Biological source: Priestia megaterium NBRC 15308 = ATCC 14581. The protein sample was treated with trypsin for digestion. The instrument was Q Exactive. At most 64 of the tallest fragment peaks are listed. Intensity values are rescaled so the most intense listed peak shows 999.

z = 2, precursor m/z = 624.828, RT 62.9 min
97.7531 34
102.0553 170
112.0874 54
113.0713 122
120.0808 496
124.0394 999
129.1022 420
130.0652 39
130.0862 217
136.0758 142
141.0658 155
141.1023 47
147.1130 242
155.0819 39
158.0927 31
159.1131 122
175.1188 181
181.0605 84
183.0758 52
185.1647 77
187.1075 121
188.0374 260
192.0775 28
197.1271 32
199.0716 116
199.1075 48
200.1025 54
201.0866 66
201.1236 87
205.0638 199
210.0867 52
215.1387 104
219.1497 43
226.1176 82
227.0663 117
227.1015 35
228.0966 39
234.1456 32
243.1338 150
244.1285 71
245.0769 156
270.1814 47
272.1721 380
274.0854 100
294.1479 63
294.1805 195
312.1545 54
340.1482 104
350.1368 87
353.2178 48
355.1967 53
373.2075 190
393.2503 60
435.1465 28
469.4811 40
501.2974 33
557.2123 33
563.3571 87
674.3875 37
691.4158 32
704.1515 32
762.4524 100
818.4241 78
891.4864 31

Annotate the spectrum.
147.1130 y1, 294.1805 y2, 393.2503 y3, 563.3571 y5, 691.4158 y6, 762.4524 y7, 891.4864 y8, 245.0769 b2, 129.1022 y1-H2O, 130.0862 y1-NH3, 674.3875 y6-NH3, 227.0663 b2-H2O, 340.1482 b3-H2O, 102.0553 a1, 270.1814 internal GIV, 120.0808 imm. F

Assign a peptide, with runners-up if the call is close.
EDLEAQGIVFK (confidence 99%)